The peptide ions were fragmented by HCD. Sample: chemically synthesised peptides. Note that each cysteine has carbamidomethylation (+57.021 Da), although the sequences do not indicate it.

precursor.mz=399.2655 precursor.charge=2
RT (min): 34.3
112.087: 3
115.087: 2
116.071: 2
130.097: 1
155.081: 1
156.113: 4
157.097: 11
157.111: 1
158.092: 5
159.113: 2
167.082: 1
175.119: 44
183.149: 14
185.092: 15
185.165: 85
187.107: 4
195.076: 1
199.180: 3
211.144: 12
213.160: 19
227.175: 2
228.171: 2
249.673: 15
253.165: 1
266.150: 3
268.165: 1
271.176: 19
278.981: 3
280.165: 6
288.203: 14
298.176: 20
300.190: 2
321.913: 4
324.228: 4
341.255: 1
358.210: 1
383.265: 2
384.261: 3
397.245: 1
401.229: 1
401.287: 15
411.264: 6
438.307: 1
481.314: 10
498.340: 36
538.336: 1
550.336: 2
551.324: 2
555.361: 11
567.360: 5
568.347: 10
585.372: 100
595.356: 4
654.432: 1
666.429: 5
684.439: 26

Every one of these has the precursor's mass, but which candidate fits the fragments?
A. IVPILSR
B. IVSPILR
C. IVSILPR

The peptide is IVSPILR (B). Looking at matched b and y ions, we get 4 for A, 10 for B and 7 for C.

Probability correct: 99%
Ion assignments:
112.09	immonium R-17
157.10	int. SP-28
158.09	y(1)-17
159.11	int. VS-28
167.08	int. SP-18
175.12	y(1)
183.15	int. PI-28
185.09	int. SP
185.17	a(2)
187.11	int. VS
199.18	int. IL-28
211.14	int. PI
213.16	b(2)
227.18	int. IL
249.67	y(4)^2
271.18	y(2)-17
280.17	int. SPI-18
288.20	y(2)
298.18	int. SPI
300.19	b(3)
324.23	int. PIL
384.26	y(3)-17
397.25	b(4)
401.29	y(3)
481.31	y(4)-17
498.34	y(4)
567.36	y(5)-18
568.35	y(5)-17
585.37	y(5)
666.43	y(6)-18
684.44	y(6)